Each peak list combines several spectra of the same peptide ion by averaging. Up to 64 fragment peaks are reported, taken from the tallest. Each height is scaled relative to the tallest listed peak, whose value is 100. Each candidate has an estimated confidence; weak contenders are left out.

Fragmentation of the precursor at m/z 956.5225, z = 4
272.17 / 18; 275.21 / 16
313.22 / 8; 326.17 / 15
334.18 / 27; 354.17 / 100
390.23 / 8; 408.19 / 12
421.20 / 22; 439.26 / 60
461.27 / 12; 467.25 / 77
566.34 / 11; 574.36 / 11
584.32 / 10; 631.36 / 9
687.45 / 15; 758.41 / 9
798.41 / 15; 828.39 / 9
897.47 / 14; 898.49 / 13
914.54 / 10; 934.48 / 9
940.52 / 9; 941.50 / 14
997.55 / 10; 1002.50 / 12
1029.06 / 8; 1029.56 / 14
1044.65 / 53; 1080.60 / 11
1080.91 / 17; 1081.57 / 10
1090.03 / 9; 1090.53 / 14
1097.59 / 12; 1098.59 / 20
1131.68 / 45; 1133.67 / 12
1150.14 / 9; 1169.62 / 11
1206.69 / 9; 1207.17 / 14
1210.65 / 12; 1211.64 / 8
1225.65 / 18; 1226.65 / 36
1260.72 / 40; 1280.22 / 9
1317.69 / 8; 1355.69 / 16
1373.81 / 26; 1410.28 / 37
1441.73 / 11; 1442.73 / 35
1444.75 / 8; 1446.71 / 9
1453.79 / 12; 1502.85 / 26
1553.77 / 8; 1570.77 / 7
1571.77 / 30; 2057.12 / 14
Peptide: GYLSPYFINKPETGAVELESPFILLADKKISNIR - low, 60%
Peak labels: b3 at 334.18, b4 at 421.20, b7 at 828.39, b8 at 941.50, y9 at 1044.65, b20-NH3++ at 1090.03, b20-NH3++ 13C at 1090.53, b22-H2O++ at 1211.64

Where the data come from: Sampled organism(s): Escherichia coli. Dissociation method: HCD.